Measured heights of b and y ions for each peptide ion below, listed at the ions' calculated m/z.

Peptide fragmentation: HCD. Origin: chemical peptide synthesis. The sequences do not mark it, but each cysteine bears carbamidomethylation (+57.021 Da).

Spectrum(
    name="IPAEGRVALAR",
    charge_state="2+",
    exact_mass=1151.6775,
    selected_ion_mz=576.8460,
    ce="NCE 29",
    peaks=[(175.119, 8491, "y1"), (211.144, 959, "b2"), (246.156, 274, "y2"), (371.738, 7808, "y7 2+"), (397.730, 274, "b8 2+"), (411.224, 411, "b4"), (430.277, 411, "y4"), (436.259, 548, "y8 2+"), (471.778, 548, "y9 2+"), (489.790, 411, "b10 2+"), (520.304, 10000, "y10 2+"), (529.346, 1781, "y5"), (624.346, 411, "b6"), (794.452, 548, "b8"), (907.536, 959, "b9"), (942.548, 411, "y9"), (978.573, 4932, "b10")]
)

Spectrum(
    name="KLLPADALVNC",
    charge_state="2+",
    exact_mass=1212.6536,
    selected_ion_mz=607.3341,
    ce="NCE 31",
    peaks=[(179.048, 8301, "y1"), (293.091, 10000, "y2"), (355.216, 600, "b7 2+"), (355.270, 3401, "b3"), (392.160, 1100, "y3"), (523.360, 500, "b5"), (638.387, 1400, "b6"), (709.424, 5200, "b7"), (822.508, 8301, "b8"), (859.398, 1500, "y8"), (921.577, 6499, "b9"), (1035.620, 1600, "b10")]
)

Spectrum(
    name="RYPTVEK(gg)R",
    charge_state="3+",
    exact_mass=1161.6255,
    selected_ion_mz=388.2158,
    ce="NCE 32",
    peaks=[(175.119, 3201, "y1"), (209.116, 500, "b3 2+"), (259.640, 300, "b4 2+"), (320.172, 9800, "b2"), (417.257, 3501, "y2"), (518.272, 6802, "b4"), (546.299, 10000, "y3"), (617.341, 1000, "b5"), (645.368, 3601, "y4"), (746.416, 1300, "y5")]
)

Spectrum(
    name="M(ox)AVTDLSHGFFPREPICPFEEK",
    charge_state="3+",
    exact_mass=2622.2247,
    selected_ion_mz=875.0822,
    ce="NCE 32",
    peaks=[(147.113, 3794, "y1"), (219.080, 10000, "b2"), (276.155, 2184, "y2"), (318.148, 7930, "b3"), (405.198, 1265, "y3"), (534.223, 1494, "b5"), (649.319, 5288, "y5"), (701.345, 1609, "y11 2+"), (774.879, 804, "y12 2+"), (809.350, 1035, "y6"), (848.414, 1494, "y13 2+"), (871.398, 804, "b8"), (876.924, 2644, "y14 2+"), (945.454, 4827, "y15 2+"), (987.964, 804, "b17 2+"), (988.970, 5059, "y16 2+"), (1019.487, 1494, "y8"), (1045.512, 3103, "y17 2+"), (1103.025, 2644, "y18 2+"), (1153.549, 8735, "y19 2+"), (1203.083, 2413, "y20 2+"), (1238.602, 804, "y21 2+"), (1401.683, 1494, "y11"), (1752.841, 1149, "y14")]
)

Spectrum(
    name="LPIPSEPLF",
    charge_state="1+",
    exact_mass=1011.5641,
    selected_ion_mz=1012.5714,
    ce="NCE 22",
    peaks=[(211.144, 300, "b2"), (324.228, 300, "b3"), (376.223, 1300, "y3"), (421.281, 200, "b4"), (505.266, 200, "y4"), (508.313, 200, "b5"), (637.356, 6499, "b6"), (689.350, 10000, "y6"), (734.408, 200, "b7"), (802.435, 700, "y7"), (847.492, 1400, "b8"), (899.487, 400, "y8")]
)

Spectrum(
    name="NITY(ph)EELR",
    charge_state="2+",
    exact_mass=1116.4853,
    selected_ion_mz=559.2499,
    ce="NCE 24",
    peaks=[(175.119, 200, "y1"), (228.134, 2100, "b2"), (288.203, 300, "y2"), (329.182, 300, "b3"), (417.246, 100, "y3"), (445.686, 1100, "y6 2+"), (502.228, 900, "y7 2+"), (546.288, 400, "y4"), (789.318, 1400, "y5"), (890.366, 10000, "y6")]
)

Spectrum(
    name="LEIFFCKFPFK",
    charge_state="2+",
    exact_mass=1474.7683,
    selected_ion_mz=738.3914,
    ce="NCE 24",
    peaks=[(147.113, 1300, "y1"), (243.134, 7998, "b2"), (294.181, 700, "y2"), (356.218, 3601, "b3"), (391.234, 4600, "y3"), (487.252, 500, "y7 2+"), (503.286, 1000, "b4"), (538.302, 2400, "y4"), (560.786, 2400, "y8 2+"), (591.804, 200, "b9 2+"), (617.328, 10000, "y9 2+"), (650.355, 600, "b5"), (666.397, 1000, "y5"), (681.849, 2200, "y10 2+"), (810.385, 500, "b6"), (826.428, 2700, "y6"), (938.480, 800, "b7"), (973.496, 5400, "y7"), (1085.549, 3301, "b8"), (1120.565, 5898, "y8"), (1182.602, 300, "b9"), (1233.649, 2900, "y9"), (1329.670, 800, "b10"), (1362.692, 200, "y10")]
)

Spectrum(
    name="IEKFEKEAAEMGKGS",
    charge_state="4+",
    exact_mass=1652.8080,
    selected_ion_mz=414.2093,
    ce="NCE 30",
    peaks=[(106.050, 700, "y1"), (163.071, 500, "y2"), (243.134, 1899, "b2"), (291.166, 1899, "y3"), (348.188, 10000, "y4"), (349.522, 300, "b9 3+"), (371.229, 200, "b3"), (392.536, 200, "b10 3+"), (436.216, 100, "b11 3+"), (452.742, 400, "b7 2+"), (471.234, 300, "y13 3+"), (479.228, 5298, "y5"), (488.261, 900, "b8 2+"), (504.245, 300, "y10 2+"), (514.249, 400, "y14 3+"), (518.297, 400, "b4"), (523.779, 700, "b9 2+"), (568.766, 100, "y11 2+"), (588.301, 500, "b10 2+"), (608.271, 800, "y6"), (642.300, 600, "y12 2+"), (647.340, 500, "b5"), (679.308, 200, "y7"), (750.345, 100, "y8"), (775.435, 100, "b6"), (975.515, 100, "b8")]
)

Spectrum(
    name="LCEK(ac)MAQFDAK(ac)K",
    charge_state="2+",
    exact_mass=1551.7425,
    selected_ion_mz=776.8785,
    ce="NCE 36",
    peaks=[(147.113, 2600, "y1"), (274.122, 7002, "b2"), (317.218, 10000, "y2"), (388.255, 7100, "y3"), (403.165, 1600, "b3"), (503.282, 4500, "y4"), (573.270, 2200, "b4"), (650.351, 6001, "y5"), (778.409, 2700, "y6"), (849.446, 7798, "y7"), (980.487, 6499, "y8"), (1150.593, 3301, "y9"), (1279.635, 2200, "y10")]
)

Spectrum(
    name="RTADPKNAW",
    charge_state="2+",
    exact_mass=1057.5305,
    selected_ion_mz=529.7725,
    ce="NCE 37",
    peaks=[(205.097, 900, "y1"), (276.134, 600, "y2"), (329.193, 200, "b3"), (335.188, 200, "b6 2+"), (392.209, 700, "b7 2+"), (427.728, 600, "b8 2+"), (444.220, 10000, "b4"), (518.272, 100, "y4"), (541.273, 700, "b5"), (615.325, 600, "y5"), (669.368, 1000, "b6"), (783.411, 300, "b7"), (854.448, 100, "b8")]
)

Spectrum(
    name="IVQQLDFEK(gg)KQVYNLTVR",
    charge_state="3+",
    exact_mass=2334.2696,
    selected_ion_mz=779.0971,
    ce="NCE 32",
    peaks=[(175.119, 2600, "y1"), (213.160, 3101, "b2"), (274.187, 800, "y2"), (341.218, 2300, "b3"), (375.235, 2200, "y3"), (469.277, 1000, "b4"), (488.319, 1500, "y4"), (560.827, 800, "y9 2+"), (602.362, 3101, "y5"), (681.896, 2900, "y10 2+"), (746.418, 1200, "y11 2+"), (765.425, 10000, "y6"), (819.952, 4399, "y12 2+"), (864.494, 6699, "y7"), (877.465, 5898, "y13 2+"), (934.007, 5098, "y14 2+"), (981.028, 700, "b15 2+"), (992.552, 9800, "y8"), (998.037, 3401, "y15 2+"), (1062.066, 2800, "y16 2+"), (1111.600, 1400, "y17 2+"), (1120.647, 5601, "y9"), (1362.785, 2100, "y10"), (1491.828, 900, "y11"), (1638.896, 400, "y12"), (1753.923, 700, "y13"), (1867.007, 500, "y14")]
)

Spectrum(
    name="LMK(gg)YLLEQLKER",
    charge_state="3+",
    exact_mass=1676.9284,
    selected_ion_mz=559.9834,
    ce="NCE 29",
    peaks=[(175.119, 1400, "y1"), (245.132, 1000, "b2"), (273.174, 200, "y4 2+"), (304.162, 900, "y2"), (337.203, 600, "y5 2+"), (382.212, 200, "b5 2+"), (401.725, 900, "y6 2+"), (432.257, 2200, "y3"), (458.267, 1899, "y7 2+"), (487.270, 1801, "b3"), (503.276, 1300, "b7 2+"), (514.809, 1700, "y8 2+"), (545.341, 2100, "y4"), (596.340, 7202, "y9 2+"), (650.333, 1000, "b4"), (673.399, 2300, "y5"), (717.409, 10000, "y10 2+"), (763.417, 1300, "b5"), (782.929, 5400, "y11 2+"), (802.442, 2900, "y6"), (876.501, 600, "b6"), (915.526, 2300, "y7"), (1005.544, 500, "b7"), (1028.610, 1200, "y8"), (1191.673, 900, "y9")]
)

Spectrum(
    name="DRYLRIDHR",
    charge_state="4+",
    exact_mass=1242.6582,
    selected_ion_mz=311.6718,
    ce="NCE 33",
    peaks=[(156.593, 2300, "y2 2+"), (175.119, 7300, "y1"), (214.106, 300, "y3 2+"), (270.648, 300, "y4 2+"), (272.135, 3899, "b2"), (312.178, 10000, "y2"), (348.699, 600, "y5 2+"), (352.696, 2900, "b5 2+"), (357.189, 400, "b8 3+"), (376.884, 300, "y8 3+"), (405.241, 1200, "y6 2+"), (409.238, 700, "b6 2+"), (427.205, 1000, "y3"), (435.199, 1801, "b3"), (466.751, 1000, "b7 2+"), (540.289, 700, "y4"), (548.283, 1100, "b4")]
)